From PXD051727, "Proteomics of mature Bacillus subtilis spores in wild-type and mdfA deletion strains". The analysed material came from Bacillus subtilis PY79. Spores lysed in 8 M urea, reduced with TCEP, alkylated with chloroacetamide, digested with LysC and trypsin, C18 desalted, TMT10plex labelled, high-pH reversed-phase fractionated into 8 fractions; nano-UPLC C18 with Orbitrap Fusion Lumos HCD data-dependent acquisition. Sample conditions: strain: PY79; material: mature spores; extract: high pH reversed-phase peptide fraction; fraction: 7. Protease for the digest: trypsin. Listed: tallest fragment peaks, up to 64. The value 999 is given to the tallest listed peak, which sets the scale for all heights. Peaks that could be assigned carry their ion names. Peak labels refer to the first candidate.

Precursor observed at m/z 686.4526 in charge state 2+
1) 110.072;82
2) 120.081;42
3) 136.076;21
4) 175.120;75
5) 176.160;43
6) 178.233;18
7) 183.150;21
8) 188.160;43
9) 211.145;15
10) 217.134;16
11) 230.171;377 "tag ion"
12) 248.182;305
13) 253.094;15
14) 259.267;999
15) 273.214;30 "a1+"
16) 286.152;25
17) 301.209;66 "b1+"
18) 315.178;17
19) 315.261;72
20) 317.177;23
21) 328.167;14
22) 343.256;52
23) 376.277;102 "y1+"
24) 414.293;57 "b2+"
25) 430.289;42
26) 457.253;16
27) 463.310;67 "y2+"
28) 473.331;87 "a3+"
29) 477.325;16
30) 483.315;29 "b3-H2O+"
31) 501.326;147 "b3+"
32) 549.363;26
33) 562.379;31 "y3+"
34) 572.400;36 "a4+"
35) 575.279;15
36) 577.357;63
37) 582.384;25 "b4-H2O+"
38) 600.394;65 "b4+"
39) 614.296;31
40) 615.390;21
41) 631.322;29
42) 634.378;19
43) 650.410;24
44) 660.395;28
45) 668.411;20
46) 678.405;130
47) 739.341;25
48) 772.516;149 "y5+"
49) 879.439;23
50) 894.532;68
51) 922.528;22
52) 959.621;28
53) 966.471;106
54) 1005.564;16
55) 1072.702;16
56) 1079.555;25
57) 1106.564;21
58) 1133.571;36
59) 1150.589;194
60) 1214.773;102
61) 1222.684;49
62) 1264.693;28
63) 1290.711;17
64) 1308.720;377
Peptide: (tmt)-ALSVPLVSK(tmt)
Certainty: very strong
Modifications: a TMT 6/10/11-plex tag on the N-terminus and a TMT 6/10/11-plex tag on K9
Molecular formula: C58[13C]8H116N12[15N]2O16
Precursor error: +0.3 ppm
Species: Bacillus subtilis
Observed mass: 1370.891 Da